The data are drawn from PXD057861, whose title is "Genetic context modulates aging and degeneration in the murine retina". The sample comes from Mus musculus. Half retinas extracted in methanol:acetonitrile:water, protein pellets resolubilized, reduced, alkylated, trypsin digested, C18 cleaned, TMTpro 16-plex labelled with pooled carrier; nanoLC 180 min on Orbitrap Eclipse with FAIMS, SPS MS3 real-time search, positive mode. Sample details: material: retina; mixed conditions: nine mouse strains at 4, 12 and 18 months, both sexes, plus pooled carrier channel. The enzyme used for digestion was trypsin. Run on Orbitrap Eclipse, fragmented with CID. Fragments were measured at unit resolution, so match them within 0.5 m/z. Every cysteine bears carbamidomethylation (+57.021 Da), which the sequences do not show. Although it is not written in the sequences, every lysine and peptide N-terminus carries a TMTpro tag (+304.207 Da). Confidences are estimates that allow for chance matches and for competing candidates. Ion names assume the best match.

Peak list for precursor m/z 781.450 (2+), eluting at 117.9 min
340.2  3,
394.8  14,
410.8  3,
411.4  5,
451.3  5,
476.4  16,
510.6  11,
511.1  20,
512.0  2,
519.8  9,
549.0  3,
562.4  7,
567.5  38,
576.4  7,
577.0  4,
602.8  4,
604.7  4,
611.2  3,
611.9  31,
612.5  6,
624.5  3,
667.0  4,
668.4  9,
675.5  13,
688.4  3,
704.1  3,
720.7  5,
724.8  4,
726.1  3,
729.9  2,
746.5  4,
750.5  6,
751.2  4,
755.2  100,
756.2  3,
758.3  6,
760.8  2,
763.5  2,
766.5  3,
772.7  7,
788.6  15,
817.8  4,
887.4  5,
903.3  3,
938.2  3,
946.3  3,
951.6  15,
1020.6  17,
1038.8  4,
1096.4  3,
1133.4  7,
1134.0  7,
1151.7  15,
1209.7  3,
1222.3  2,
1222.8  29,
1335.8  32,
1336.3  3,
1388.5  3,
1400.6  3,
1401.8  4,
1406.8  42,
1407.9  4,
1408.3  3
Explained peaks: {"y3": 340.2, "y4": 411.4, "b3": 562.4, "b4": 675.5, "b5": 788.6, "b6": 951.6, "b8": 1151.7, "b9": 1222.8, "b10": 1335.8, "b11": 1406.8, "b7-H2O": 1020.6, "b11 M+1": 1407.9}
Candidate peptides:
* GAEILYSLALAH (99%)
Modified residues: only the fixed ones | Elemental formula: C66[13C]7H117N15[15N]2O20 | Monoisotopic mass: 1560.8836 Da | Share of listed intensity explained: 32% | Observed mass: 1560.885 Da | Termini: one end was not made by the enzyme | Residues whose order the peaks leave open: G1-E3, S7-L8